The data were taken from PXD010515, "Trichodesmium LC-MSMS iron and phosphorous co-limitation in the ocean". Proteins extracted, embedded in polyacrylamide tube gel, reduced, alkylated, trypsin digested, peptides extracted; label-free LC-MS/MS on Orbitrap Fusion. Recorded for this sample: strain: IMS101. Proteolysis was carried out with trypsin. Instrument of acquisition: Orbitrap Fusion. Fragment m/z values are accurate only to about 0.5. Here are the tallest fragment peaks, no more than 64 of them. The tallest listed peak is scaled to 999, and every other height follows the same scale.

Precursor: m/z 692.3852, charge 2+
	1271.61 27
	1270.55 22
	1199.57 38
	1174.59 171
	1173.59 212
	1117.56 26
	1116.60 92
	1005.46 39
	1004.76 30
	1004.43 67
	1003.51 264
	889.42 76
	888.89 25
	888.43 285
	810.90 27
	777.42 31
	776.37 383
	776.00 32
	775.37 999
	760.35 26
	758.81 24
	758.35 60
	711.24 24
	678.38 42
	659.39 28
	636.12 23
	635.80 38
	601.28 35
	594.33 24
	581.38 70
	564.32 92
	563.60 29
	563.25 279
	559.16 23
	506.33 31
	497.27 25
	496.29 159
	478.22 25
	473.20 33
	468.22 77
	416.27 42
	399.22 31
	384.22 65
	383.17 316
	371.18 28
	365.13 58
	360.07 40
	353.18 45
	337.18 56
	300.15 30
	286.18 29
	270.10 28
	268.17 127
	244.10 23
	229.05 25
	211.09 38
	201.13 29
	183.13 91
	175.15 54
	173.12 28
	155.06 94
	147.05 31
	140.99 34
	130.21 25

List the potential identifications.
LPGLDIPDFLQR 0.99

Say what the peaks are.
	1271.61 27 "?"
	1270.55 22 "?"
	1199.57 38 "?"
	1174.59 171 "y10 isotope"
	1173.59 212 "y10"
	1117.56 26 "y9 isotope"
	1116.60 92 "y9"
	1005.46 39 "?"
	1004.76 30 "?"
	1004.43 67 "y8 isotope"
	1003.51 264 "y8"
	889.42 76 "?"
	888.89 25 "?"
	888.43 285 "y7"
	810.90 27 "?"
	777.42 31 "?"
	776.37 383 "?"
	776.00 32 "?"
	775.37 999 "y6"
	760.35 26 "?"
	758.81 24 "?"
	758.35 60 "y6-NH3"
	711.24 24 "?"
	678.38 42 "y5"
	659.39 28 "?"
	636.12 23 "?"
	635.80 38 "y11^2+"
	601.28 35 "?"
	594.33 24 "?"
	581.38 70 "a6"
	564.32 92 "?"
	563.60 29 "?"
	563.25 279 "y4"
	559.16 23 "?"
	506.33 31 "?"
	497.27 25 "b5 isotope"
	496.29 159 "b5"
	478.22 25 "b5-H2O"
	473.20 33 "?"
	468.22 77 "a5"
	416.27 42 "y3"
	399.22 31 "y3-NH3"
	384.22 65 "?"
	383.17 316 "?"
	371.18 28 "?"
	365.13 58 "?"
	360.07 40 "?"
	353.18 45 "a4"
	337.18 56 "?"
	300.15 30 "?"
	286.18 29 "y2-NH3"
	270.10 28 "?"
	268.17 127 "b3"
	244.10 23 "?"
	229.05 25 "?"
	211.09 38 "b2"
	201.13 29 "?"
	183.13 91 "a2"
	175.15 54 "y1"
	173.12 28 "?"
	155.06 94 "?"
	147.05 31 "?"
	140.99 34 "?"
	130.21 25 "?"